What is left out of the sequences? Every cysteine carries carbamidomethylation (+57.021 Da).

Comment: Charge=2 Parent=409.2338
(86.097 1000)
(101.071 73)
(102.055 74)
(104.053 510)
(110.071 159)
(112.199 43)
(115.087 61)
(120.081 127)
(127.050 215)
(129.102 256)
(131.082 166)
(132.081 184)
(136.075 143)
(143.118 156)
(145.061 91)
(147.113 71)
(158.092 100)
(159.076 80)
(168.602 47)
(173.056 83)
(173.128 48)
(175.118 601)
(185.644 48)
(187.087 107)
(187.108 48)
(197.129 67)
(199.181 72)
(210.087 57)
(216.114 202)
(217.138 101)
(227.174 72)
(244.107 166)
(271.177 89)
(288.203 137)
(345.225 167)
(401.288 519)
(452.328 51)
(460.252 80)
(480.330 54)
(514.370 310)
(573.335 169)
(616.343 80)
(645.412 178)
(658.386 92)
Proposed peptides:
#1 GDMLLLR, high
Chemical formula: C35H64N10O10S
Calculated monoisotopic mass: 816.4528 Da
Matched intensity: 53%
Bond coverage: 5 of 6
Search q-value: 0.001
Identified fragments: {"86.097": "imm(L/I)", "104.053": "imm(M)", "145.061": "a2", "158.092": "y1-17", "173.056": "b2", "175.118": "y1", "199.181": "int(LL-28)", "227.174": "int(LL)", "271.177": "y2-17", "288.203": "y2", "401.288": "y3", "514.370": "y4", "645.412": "y5"}

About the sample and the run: The sample was sourced from Cupriavidus metallidurans CH34. The sample was digested using trypsin. Acquisition details: instrument Orbitrap Exploris 480, fragmentation HCD.